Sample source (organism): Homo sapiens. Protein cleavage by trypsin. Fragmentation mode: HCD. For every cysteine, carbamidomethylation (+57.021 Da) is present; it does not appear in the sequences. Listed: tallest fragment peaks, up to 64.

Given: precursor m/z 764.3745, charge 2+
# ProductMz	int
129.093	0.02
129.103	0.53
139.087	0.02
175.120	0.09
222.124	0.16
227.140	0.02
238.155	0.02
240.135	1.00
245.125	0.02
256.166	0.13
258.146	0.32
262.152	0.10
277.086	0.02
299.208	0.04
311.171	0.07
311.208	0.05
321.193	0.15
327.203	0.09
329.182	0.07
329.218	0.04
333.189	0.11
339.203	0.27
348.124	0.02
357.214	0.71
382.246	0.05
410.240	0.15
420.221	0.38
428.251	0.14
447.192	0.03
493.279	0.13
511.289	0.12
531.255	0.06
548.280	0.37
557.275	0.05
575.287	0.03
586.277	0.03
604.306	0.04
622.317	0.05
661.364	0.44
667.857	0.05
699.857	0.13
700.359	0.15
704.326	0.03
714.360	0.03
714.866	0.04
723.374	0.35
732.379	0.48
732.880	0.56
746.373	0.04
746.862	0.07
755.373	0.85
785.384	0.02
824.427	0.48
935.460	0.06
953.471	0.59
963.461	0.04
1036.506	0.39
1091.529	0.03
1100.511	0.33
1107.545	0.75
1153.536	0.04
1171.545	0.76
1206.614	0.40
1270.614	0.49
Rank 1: EKVAM[Oxidation]EYLQSASR
Chance of being right: 99%
Chemical formula: C64H106N18O23S | Precursor mass error: -3.6 ppm | Species: Homo sapiens
Explained peaks: 175.12 y1; 240.14 b2-H2O; 245.13 y2-NH3; 258.15 b2; 262.15 y2; 277.09 internal M[Oxidation]E; 299.21 internal KVA; 311.17 internal LQS-H2O; 329.18 internal LQS; 329.22 a3; 333.19 y3; 339.20 b3-H2O; 348.12 internal AM[Oxidation]E; 357.21 b3; 410.24 b4-H2O; 420.22 y4; 428.25 b4; 447.19 internal VAM[Oxidation]E; 511.29 b5-CH4SO; 531.26 y5-NH3; 548.28 y5; 557.28 b5-H2O; 575.29 b5; 586.28 y10++; 661.36 y6; 667.86 y12-CH4SO++; 699.86 y12++; 700.36 y12++ M+1; 704.33 b6; 732.38 prec-CH4SO++; 732.88 prec-CH4SO++ M+1; 755.37 prec-H2O++; 824.43 y7; 935.46 y8-H2O; 953.47 y8; 1036.51 y9-CH4SO; 1100.51 y9; 1107.55 y10-CH4SO; 1153.54 y10-H2O; 1171.55 y10; 1206.61 y11-CH4SO; 1270.61 y11